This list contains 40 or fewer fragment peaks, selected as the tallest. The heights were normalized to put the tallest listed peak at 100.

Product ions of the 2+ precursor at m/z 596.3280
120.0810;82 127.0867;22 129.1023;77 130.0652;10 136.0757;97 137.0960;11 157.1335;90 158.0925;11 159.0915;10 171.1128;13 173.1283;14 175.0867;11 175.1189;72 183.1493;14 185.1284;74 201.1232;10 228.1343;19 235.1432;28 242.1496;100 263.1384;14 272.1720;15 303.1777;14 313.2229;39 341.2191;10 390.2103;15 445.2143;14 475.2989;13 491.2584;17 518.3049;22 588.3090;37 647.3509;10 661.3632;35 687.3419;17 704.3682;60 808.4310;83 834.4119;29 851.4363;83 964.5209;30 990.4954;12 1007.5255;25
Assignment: ALGVFGEAK(carb)TR (85%)
Formula: C52H86N16O16 | Precursor mass error: +0.6 ppm | Bond coverage: 7 of 10 | Species: Salpingoeca rosetta | Neutral mass: 1190.641 Da | Order taken from the database: A1-L2, A8-T10
Matched peaks:
120.0810;82(Imm-F) 127.0867;22(none) 129.1023;77(none) 130.0652;10(none) 136.0757;97(none) 137.0960;11(none) 157.1335;90(a2) 158.0925;11(y1-NH3) 159.0915;10(none) 171.1128;13(int(LG)) 173.1283;14(none) 175.0867;11(none) 175.1189;72(y1) 183.1493;14(none) 185.1284;74(b2) 201.1232;10(none) 228.1343;19(none) 235.1432;28(none) 242.1496;100(b3) 263.1384;14(none) 272.1720;15(none) 303.1777;14(none) 313.2229;39(a4) 341.2191;10(b4) 390.2103;15(none) 445.2143;14(none) 475.2989;13(none) 491.2584;17(none) 518.3049;22(y4) 588.3090;37(none) 647.3509;10(y5) 661.3632;35(none) 687.3419;17(y6-NH3) 704.3682;60(y6) 808.4310;83(none) 834.4119;29(y7-NH3) 851.4363;83(y7) 964.5209;30(none) 990.4954;12(y9-NH3) 1007.5255;25(y9)

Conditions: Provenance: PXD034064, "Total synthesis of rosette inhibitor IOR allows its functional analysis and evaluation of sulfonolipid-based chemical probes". The protease here was trypsin.